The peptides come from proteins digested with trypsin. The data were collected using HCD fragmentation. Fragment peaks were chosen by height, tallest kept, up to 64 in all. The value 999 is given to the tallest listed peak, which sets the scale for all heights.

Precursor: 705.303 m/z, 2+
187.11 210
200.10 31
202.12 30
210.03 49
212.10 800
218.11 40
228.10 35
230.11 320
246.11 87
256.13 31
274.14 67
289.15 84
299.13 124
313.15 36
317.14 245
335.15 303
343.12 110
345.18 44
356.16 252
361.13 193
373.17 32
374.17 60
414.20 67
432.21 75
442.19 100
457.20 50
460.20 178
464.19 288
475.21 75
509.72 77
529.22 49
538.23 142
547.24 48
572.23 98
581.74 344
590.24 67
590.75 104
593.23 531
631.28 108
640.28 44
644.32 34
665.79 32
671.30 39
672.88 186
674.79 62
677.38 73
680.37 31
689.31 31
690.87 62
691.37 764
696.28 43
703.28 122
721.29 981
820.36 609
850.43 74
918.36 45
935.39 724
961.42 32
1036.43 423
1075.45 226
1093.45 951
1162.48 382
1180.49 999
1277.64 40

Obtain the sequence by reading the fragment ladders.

Precursor m/z 705.303 at 2+ works out to 1408.591 Da neutral mass.

y ladder from the C-terminus, baseline water + proton = 19.018:
y2 335.15: +316.13 = a gap that could be C(+57.02) + R
y3 464.19: +129.04 = E
y4 593.23: +129.04 = E
y5 721.29: +128.06 = Q
y6 820.36: +99.07 = V
y7 935.39: +115.03 = D
y8 1036.43: +101.04 = T
y9 1093.45: +57.02 = G
y10 1180.49: +87.04 = S
Subtract the last y ion from the whole peptide (MH+): 229.11 = a gap that could be Q + T

b ions: N-terminus first, starting mass one proton (1.007):
b2 230.11: +229.10 = a gap that could be Q + T
b3 317.14: +87.03 = S
b4 374.17: +57.03 = G
b5 475.21: +101.04 = T
b6 590.24: +115.03 = D
b7 689.31: +99.07 = V
b(n) 1075.45: +386.14 = a gap of unknown composition
Delta (MH+ - H2O - last b): 316.14 = a gap that could be C(+57.02) + R

What the steps support is [gap 229.10]SGTDVQEE[gap 316.13]; they leave the rest open.

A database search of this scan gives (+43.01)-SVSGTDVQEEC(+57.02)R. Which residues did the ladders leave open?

- (+43.01)-SV: calculated 229.106, observed 229.10
- C(+57.02)R: calculated 316.132, observed 316.13
Total: 1408.589 Da calculated, 1408.591 Da from the precursor.

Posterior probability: 99%
Peak identities:
m/z 187.11: int. VS
m/z 202.12: a2
m/z 212.10: b2-H2O
m/z 228.10: int. SGT-H2O
m/z 230.11: b2
m/z 246.11: int. SGT
m/z 289.15: a3
m/z 299.13: b3-H2O
m/z 317.14: b3
m/z 335.15: y2
m/z 345.18: int. VSGT
m/z 356.16: b4-H2O
m/z 361.13: int. SGTD
m/z 373.17: int. GTDV
m/z 374.17: b4
m/z 457.20: b5-H2O
m/z 464.19: y3
m/z 475.21: b5
m/z 509.72: y8-H2O^2
m/z 538.23: y9-H2O^2
m/z 547.24: y9^2
m/z 572.23: b6-H2O
m/z 581.74: y10-H2O^2
m/z 590.24: b6
m/z 590.75: y10^2
m/z 593.23: y4
m/z 631.28: y11-H2O^2
m/z 640.28: y11^2
m/z 671.30: b7-H2O
m/z 689.31: b7
m/z 703.28: y5-H2O
m/z 721.29: y5
m/z 820.36: y6
m/z 918.36: y7-NH3
m/z 935.39: y7
m/z 1036.43: y8
m/z 1075.45: b10
m/z 1093.45: y9
m/z 1162.48: y10-H2O
m/z 1180.49: y10